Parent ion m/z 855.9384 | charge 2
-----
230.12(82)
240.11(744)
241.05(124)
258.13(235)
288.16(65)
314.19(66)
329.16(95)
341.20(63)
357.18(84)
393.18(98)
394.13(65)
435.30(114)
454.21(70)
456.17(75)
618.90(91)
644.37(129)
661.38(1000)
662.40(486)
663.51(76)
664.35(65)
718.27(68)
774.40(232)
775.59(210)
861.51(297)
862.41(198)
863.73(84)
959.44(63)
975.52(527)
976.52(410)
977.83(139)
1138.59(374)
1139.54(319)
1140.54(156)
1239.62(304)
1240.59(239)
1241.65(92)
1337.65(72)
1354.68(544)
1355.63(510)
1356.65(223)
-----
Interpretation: GTVVDTYNSLPEFLR
Certainty: very strong
Modified residues: none
Calculated mass: 1709.8625 Da
Precursor error: -0.1 ppm
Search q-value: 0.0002
Neutral mass: 1709.862 Da
Residues the ladder does not order: G1-V3, P11-E12, L14-R15
Labelled peaks:
y5	661.38
b3-H2O	240.11
y11	1354.68
y8	975.52
y11 isotope	1355.63
y5 isotope	662.40
y8 isotope	976.52
y9	1138.59
y9 isotope	1139.54
y10	1239.62
y7	861.51
y10 isotope	1240.59
b3	258.13
y6	774.40
y7 isotope	862.41
y5-NH3	644.37
y3	435.30
a4	329.16
b4	357.18
a3	230.12
y11-NH3	1337.65
b5-H2O	454.21
y2	288.16

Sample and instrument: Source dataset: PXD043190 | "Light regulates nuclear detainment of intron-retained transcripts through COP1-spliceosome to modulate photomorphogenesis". Species of origin: Arabidopsis thaliana. Sample details: genotype: DCS6 overexpression (YFP tag); treatment: immunoprecipitation bait DCS6 (YFP tag). For digestion, trypsin was used. Instrument used: Orbitrap Fusion. Fragmentation used: HCD. Low-resolution MS/MS; allow 0.5 m/z on fragment masses.